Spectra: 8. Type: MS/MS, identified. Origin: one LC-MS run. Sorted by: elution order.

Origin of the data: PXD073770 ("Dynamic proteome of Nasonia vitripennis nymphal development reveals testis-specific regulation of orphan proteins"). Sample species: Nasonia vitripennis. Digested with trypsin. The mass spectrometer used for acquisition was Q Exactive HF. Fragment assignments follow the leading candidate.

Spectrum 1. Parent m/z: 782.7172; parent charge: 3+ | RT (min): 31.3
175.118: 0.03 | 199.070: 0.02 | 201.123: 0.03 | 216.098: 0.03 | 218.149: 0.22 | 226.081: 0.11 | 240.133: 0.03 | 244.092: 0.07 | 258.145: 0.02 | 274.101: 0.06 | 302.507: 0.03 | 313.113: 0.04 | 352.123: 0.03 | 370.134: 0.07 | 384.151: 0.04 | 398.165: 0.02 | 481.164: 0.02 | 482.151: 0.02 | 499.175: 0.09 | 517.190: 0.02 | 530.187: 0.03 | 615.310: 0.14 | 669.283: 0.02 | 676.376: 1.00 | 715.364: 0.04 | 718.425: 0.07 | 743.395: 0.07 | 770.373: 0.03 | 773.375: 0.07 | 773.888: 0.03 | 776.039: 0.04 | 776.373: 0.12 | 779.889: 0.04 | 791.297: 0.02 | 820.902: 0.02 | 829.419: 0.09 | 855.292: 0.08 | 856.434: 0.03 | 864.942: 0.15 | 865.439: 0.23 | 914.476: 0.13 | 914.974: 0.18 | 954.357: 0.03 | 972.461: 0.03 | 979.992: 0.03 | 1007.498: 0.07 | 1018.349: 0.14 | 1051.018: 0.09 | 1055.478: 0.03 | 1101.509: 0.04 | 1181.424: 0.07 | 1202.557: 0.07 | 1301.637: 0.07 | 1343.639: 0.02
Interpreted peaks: 218.149 y2 +AK, 615.310 y6, 743.395 y7 +K, 972.461 y9 +ND, 1101.509 y10 +E, 1202.557 y11 +T, 1301.637 y12 +V, 715.364 y13++ +K, 779.889 y14++ +E, 829.419 y15++ +V, 864.942 y16++ +A, 914.476 y17++ +V, 1007.498 y19++ +GE, 1051.018 y20++ +S, 244.092 b2 +EN, 517.190 b5 +SGE, 201.123 y2-NH3, 820.902 y15-NH3++, 856.434 y16-NH3++, 226.081 b2-H2O, 313.113 b3-H2O, 370.134 b4-H2O, 499.175 b5-H2O, 669.283 b7-H2O, 1055.478 b20-NH3++, 216.098 a2, 776.039 p-H2O+++, 776.373 p-NH3+++, 240.133 int(EK-H2O), 258.145 int(EK), 274.101 int(SGE), 398.165 int(PNAD), 865.439 y16++ 13C, 914.974 y17++ 13C
Interpretation: ENSGEVAVEKVTENDKPNADAK with an M+2 precursor
Confidence: very high, 99%
Calculated monoisotopic mass: 2343.1190 Da | Neutral mass: 2345.130 Da (M+2 peak)

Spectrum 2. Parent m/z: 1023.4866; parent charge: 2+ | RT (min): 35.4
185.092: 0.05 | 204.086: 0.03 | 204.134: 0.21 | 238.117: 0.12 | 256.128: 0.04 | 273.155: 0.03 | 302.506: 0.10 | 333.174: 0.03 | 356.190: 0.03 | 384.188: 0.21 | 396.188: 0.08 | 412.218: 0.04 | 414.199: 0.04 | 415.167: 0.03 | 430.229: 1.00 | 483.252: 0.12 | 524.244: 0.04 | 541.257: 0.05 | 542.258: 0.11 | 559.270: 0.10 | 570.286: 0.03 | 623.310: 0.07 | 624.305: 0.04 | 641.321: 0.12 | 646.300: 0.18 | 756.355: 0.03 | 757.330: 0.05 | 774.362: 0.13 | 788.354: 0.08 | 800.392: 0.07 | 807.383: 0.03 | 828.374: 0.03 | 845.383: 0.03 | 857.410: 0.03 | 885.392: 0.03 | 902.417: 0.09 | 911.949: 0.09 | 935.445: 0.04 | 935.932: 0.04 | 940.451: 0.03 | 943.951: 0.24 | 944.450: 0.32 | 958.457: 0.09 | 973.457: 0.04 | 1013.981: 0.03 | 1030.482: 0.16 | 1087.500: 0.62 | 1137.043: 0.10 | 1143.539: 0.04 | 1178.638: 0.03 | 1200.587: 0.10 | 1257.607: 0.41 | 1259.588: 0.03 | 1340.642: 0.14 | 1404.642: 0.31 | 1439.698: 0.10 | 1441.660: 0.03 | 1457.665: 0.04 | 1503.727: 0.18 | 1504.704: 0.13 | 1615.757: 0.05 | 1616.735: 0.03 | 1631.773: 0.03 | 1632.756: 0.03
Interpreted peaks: 204.134 y2 +GK, 333.174 y3 +E, 430.229 y4 +P, 559.270 y5 +E, 646.300 y6 +S, 774.362 y7 +Q, 902.417 y8 +Q, 973.457 y9 +A, 1030.482 y10 +G, 1087.500 y11 +G, 1200.587 y12 +L, 1257.607 y13 +G, 1404.642 y14 +M[Oxidation], 1503.727 y15 +V, 1631.773 y16 +Q, 943.951 y19++ +PSA, 256.128 b3 +ASP, 414.199 b5 +SA, 542.258 b6 +Q, 641.321 b7 +V, 788.354 b8 +M[Oxidation], 845.383 b9 +G, 958.457 b10 +L, 1143.539 b13 +GGA, 1615.757 b17, 412.218 y4-H2O, 541.257 y5-H2O, 756.355 y7-H2O, 757.330 y7-NH3, 885.392 y8-NH3, 1340.642 y14-CH4SO, 807.383 y16-H2O++, 911.949 y19-CH4SO++, 935.445 y19-NH3++, 238.117 b3-H2O, 396.188 b5-H2O, 524.244 b6-H2O, 623.310 b7-H2O, 624.305 b7-NH3, 940.451 b10-H2O, 1013.981 p-H2O++, 185.092 int(SP), 384.188 int(PSAQ), 483.252 int(PSAQV), 944.450 y19++ 13C
Interpretation: ASPSAQVM[Oxidation]GLGGAQQSEPEGK with an M+1 precursor
Confidence: very high, 99%
Calculated monoisotopic mass: 2043.9531 Da | Neutral mass: 2044.959 Da (M+1 peak)

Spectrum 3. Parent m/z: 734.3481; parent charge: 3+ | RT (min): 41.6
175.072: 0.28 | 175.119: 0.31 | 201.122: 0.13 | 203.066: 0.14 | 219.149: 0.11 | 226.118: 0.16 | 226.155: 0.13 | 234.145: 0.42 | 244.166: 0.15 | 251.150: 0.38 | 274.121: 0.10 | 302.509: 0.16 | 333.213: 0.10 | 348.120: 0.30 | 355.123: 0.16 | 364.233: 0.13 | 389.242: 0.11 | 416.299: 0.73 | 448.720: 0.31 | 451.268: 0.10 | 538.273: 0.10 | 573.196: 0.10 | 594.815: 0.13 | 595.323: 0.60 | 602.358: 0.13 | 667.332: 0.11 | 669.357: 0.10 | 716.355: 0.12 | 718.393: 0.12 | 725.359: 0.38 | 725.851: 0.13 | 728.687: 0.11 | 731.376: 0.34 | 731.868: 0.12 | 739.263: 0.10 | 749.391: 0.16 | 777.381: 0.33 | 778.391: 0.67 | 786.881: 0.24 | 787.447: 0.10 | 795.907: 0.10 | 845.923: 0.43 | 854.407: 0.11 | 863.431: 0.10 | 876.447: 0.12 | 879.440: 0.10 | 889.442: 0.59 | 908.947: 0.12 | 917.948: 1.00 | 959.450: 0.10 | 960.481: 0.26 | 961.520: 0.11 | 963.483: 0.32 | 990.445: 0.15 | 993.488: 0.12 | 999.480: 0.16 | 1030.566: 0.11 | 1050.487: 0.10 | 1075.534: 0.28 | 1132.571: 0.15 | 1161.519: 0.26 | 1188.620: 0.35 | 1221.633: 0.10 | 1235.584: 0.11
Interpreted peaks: 416.299 y3 +LRK, 602.358 y5 +AD, 1075.534 y9, 538.273 y9++, 1188.620 y10 +I, 594.815 y10++, 731.376 y12++ +C[Carbamidomethyl]I, 845.923 y14++ +TQ, 889.442 y15++ +S, 917.948 y16++ +G, 999.480 y17++ +Y, 203.066 b2 +DS, 786.881 y13-NH3++, 908.947 y16-H2O++, 348.120 b3-H2O, 175.072 a2
Interpretation: DSYGSTQC[Carbamidomethyl]IIDDDKADLRK with an M+1 precursor
Confidence: very high, 99%
Calculated monoisotopic mass: 2199.0114 Da | Neutral mass: 2200.022 Da (M+1 peak)

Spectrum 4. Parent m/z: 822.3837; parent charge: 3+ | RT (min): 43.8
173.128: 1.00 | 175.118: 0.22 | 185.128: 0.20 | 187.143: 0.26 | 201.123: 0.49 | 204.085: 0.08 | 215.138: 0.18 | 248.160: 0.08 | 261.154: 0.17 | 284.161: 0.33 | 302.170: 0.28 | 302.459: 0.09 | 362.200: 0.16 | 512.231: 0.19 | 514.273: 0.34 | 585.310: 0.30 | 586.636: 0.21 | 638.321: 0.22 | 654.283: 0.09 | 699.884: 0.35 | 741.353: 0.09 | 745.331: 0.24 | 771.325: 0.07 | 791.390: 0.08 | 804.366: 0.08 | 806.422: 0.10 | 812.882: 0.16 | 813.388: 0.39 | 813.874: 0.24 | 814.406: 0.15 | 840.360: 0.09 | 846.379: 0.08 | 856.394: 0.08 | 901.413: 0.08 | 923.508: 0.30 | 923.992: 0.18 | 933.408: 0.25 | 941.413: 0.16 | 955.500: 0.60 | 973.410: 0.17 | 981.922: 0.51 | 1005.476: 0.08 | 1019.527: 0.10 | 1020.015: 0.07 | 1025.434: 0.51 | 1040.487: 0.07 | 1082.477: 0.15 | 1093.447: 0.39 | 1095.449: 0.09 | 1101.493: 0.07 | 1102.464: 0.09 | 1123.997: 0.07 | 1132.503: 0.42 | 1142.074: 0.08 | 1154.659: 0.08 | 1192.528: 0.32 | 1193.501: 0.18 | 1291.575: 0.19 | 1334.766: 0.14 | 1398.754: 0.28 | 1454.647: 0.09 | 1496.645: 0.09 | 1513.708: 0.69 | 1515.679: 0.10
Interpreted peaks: 175.118 y1 +R, 514.273 y4 +PNQ, 585.310 y5 +A, 745.331 y6 +C[Carbamidomethyl], 846.379 y7 +T, 933.408 y8 +S, 1093.447 y9 +C[Carbamidomethyl], 1192.528 y10 +V, 1291.575 y11 +V, 1454.647 y12 +Y, 981.922 y16++, 1025.434 y17++ +S, 1132.503 y19++ +TL, 201.123 b2 +TV, 302.170 b3 +T, 973.410 y16-NH3++, 1123.997 y19-NH3++, 284.161 b3-H2O, 741.353 b7-H2O, 856.394 b8-NH3, 1513.708 b13-H2O, 173.128 a2, 187.143 int(TL-CO), 215.138 int(TL), 771.325 int(PC[Carbamidomethyl]NHYV)
Interpretation: TVTLSPC[Carbamidomethyl]NHYVVC[Carbamidomethyl]STC[Carbamidomethyl]APNQR with an M+1 precursor
Confidence: very high, 99%
Calculated monoisotopic mass: 2463.1093 Da | Neutral mass: 2464.129 Da (M+1 peak)

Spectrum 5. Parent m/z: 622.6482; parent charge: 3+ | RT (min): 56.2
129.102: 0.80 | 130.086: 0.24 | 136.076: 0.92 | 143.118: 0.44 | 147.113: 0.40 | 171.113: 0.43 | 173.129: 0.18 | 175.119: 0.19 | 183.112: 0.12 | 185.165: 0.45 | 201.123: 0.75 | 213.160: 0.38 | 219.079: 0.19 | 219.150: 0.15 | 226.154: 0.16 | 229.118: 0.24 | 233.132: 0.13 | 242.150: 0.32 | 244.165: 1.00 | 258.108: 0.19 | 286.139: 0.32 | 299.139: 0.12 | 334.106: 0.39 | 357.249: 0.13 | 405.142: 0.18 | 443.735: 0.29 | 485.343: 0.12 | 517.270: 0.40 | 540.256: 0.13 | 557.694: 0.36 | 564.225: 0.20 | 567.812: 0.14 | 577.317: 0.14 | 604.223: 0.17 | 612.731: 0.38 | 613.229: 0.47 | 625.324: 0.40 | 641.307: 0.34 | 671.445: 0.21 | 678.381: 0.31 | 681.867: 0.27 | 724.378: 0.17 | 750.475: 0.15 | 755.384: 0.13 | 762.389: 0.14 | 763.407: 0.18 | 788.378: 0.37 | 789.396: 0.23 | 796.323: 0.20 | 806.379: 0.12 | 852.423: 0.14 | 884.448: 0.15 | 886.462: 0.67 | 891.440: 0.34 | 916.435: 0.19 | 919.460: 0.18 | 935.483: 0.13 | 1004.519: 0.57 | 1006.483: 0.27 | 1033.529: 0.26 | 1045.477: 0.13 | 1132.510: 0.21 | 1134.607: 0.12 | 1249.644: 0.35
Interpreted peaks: 147.113 y1 +K, 244.165 y2 +P, 357.249 y3 +I, 485.343 y4 +K, 671.445 y6 +SV, 1134.607 y11, 567.812 y11++, 1249.644 y12 +N[Deamidated], 625.324 y12++, 681.867 y13++ +I, 755.384 y14++ +M[Oxidation], 171.113 b2 +VA, 286.139 b3 +D, 129.102 y1-H2O, 130.086 y1-NH3, 226.154 y2-H2O, 143.118 a2, 258.108 int(ADA), 334.106 int(DAM[Oxidation]), 405.142 int(ADAM[Oxidation])
Interpretation: VADAM[Oxidation]IN[Deamidated]GGDSFSVKIPK
Confidence: very high, 99%
Calculated monoisotopic mass: 1864.9241 Da | Neutral mass: 1864.923 Da

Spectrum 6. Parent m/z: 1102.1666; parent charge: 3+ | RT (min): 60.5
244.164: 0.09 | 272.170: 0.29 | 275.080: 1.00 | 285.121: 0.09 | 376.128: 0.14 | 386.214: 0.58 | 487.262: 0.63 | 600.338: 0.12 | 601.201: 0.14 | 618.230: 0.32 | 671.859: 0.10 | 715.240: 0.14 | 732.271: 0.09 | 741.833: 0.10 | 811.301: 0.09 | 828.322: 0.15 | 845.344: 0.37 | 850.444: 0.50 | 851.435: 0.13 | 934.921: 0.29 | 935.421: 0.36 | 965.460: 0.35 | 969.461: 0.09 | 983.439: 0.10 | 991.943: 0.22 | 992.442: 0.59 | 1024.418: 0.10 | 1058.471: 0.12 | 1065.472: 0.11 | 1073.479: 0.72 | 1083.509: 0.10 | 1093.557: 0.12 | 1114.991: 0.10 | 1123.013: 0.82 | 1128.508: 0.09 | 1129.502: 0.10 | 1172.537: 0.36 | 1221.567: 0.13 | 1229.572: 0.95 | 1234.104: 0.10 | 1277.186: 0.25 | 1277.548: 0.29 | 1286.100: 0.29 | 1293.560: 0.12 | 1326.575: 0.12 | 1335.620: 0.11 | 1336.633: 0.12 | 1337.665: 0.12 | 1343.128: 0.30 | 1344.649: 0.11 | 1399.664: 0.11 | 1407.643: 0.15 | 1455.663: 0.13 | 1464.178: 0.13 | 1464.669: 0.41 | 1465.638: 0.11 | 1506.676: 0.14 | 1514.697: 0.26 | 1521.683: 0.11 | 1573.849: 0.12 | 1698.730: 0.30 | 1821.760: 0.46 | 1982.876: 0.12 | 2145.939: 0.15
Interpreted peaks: 386.214 y3 +PNR, 487.262 y4 +T, 600.338 y5 +I, 850.444 y7 +SY, 965.460 y8 +D, 1093.557 y9 +K, 1336.633 y11 +EN, 1698.730 y14 +C[Carbamidomethyl]SD, 934.921 y16++ +GL, 1982.876 y17 +N, 991.943 y17++, 2145.939 y18 +Y, 1073.479 y18++, 1123.013 y19++ +V, 1172.537 y20++ +V, 1229.572 y21++ +N, 1286.100 y22++ +I, 1343.128 y23++ +N, 1464.178 y25++ +NQ, 1514.697 y26++ +T, 275.080 b2 +NC[Carbamidomethyl], 376.128 b3 +T, 618.230 b5 +NQ, 732.271 b6 +N, 845.344 b7 +I, 1058.471 b9 +NV, 1521.683 y13-NH3, 983.439 y17-NH3++, 1455.663 y25-NH3++, 601.201 b5-NH3, 715.240 b6-NH3, 828.322 b7-NH3, 935.421 y16++ 13C, 992.442 y17++ 13C, 1464.669 y25++ 13C
Interpretation: NC[Carbamidomethyl]TNQNINVVYNGLC[Carbamidomethyl]SDENKDSYITPNR with an M+2 precursor
Confidence: very high, 99%
Calculated monoisotopic mass: 3301.4728 Da | Neutral mass: 3303.478 Da (M+2 peak)

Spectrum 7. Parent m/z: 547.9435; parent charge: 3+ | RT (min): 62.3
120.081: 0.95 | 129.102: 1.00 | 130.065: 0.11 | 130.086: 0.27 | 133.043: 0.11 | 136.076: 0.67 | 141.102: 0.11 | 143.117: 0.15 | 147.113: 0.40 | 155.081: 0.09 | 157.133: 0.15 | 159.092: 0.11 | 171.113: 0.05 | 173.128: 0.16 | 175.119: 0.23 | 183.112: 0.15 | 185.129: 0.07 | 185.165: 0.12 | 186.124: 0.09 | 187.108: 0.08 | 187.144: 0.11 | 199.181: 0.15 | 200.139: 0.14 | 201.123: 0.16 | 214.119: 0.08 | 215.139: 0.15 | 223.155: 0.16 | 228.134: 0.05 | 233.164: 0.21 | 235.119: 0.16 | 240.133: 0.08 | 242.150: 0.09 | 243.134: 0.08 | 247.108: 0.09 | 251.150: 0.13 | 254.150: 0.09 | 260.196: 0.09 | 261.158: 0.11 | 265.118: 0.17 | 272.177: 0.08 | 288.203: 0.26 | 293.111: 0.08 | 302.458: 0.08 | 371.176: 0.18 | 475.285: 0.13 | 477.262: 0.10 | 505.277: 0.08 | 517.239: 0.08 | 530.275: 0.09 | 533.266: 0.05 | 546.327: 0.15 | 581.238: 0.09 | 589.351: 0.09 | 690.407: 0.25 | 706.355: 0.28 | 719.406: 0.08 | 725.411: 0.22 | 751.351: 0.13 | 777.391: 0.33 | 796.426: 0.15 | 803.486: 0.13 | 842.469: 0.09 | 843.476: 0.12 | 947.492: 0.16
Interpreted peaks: 147.113 y1 +K, 260.196 y2 +L, 475.285 y5 +GTG, 546.327 y6 +A, 706.355 y7 +C[Carbamidomethyl], 777.391 y8 +A, 947.492 y10 +GI, 581.238 b6, 129.102 y1-H2O, 130.086 y1-NH3, 201.123 y4-NH3++, 517.239 b6-CH4SO, 242.150 int(ALG), 133.043 imm. C(cam), 136.076 imm. Y
Interpretation: YGAAM[Oxidation]ALGIAC[Carbamidomethyl]AGTGLK with an M+1 precursor
Confidence: very high, 99%
Calculated monoisotopic mass: 1639.8062 Da | Neutral mass: 1640.809 Da (M+1 peak)

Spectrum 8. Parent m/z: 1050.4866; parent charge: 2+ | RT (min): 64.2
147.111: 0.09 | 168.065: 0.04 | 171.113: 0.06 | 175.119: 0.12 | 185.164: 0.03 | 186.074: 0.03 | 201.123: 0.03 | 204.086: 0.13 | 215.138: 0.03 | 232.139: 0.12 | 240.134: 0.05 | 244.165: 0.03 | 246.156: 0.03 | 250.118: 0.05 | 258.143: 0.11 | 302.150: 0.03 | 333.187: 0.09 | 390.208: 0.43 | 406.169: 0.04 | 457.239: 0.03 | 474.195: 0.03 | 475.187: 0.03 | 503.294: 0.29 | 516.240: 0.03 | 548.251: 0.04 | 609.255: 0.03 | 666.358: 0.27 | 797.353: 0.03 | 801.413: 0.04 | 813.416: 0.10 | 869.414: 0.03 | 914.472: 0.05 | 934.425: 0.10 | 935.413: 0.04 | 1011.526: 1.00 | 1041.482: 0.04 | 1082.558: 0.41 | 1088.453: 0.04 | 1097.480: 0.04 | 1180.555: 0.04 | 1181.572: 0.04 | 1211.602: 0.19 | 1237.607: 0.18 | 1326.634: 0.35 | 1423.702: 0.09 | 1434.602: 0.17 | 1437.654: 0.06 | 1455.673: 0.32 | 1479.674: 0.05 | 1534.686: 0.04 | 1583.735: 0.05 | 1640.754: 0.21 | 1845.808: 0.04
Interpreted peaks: 175.119 y1 +R, 232.139 y2 +G, 333.187 y3 +T, 390.208 y4 +G, 503.294 y5 +L, 666.358 y6 +Y, 813.416 y7 +F, 914.472 y8 +T, 1011.526 y9 +P, 1082.558 y10 +A, 1211.602 y11 +E, 1326.634 y12 +D, 1455.673 y13 +E, 1583.735 y14 +Q, 1640.754 y15 +G, 171.113 b2 +GI, 258.143 b3 +S, 516.240 b6 +SNG, 1088.453 b11, 1437.654 y13-H2O, 240.134 b3-H2O, 1041.482 p-NH3++, 201.123 int(IS)
Interpretation: GISSNGQEDEAPTFYLGTGR with an M+1 precursor
Confidence: very high, 99%
Calculated monoisotopic mass: 2097.9603 Da | Neutral mass: 2098.959 Da (M+1 peak)